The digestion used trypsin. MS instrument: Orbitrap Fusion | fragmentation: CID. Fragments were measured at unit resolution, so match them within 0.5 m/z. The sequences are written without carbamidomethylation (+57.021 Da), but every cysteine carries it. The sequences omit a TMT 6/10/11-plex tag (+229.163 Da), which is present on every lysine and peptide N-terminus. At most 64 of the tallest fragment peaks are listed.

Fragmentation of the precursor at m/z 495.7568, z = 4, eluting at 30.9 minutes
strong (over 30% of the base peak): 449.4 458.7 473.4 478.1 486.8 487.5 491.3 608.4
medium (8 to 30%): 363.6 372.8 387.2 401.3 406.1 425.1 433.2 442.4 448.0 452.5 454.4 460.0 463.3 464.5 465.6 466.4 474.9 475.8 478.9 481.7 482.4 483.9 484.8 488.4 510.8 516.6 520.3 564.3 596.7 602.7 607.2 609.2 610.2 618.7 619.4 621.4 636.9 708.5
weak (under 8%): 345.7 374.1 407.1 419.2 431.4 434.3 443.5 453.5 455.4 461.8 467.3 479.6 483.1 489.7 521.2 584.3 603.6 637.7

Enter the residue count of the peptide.
It contains 18 residues.

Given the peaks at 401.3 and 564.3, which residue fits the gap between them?
Difference 163.0, in line with tyrosine (Y) (residue mass 163.1).

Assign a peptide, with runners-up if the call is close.
GGGYGSGGGKHSSGGGSR
P(correct): 0.99

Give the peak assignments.
433.2	y(5)
520.3	y(6)
607.2	y(7)
608.4	y(11)++
636.9	y(12)++
401.3	b(3)
564.3	b(4)
621.4	b(5)
458.7	b(11)+++
491.3	precursor-H2O++++
434.3	y(5) isotope
521.2	y(6) isotope